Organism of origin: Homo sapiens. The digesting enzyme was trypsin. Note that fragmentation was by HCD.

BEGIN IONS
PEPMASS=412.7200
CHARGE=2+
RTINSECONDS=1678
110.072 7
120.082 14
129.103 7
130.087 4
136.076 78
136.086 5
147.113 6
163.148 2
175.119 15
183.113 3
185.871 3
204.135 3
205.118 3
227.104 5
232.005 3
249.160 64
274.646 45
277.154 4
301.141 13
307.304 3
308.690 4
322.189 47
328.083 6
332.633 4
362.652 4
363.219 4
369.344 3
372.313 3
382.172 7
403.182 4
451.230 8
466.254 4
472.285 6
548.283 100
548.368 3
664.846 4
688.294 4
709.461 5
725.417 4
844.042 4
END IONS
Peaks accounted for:
548.283,y4
136.076,Imm-Y
249.160,a2
322.189,y2
274.646,y4++
175.119,y1
120.082,Imm-F
451.230,y3
227.104,internal PE
277.154,b2
What it could be: {"YLPEFR": 0.80, "another sequence or form": 0.20}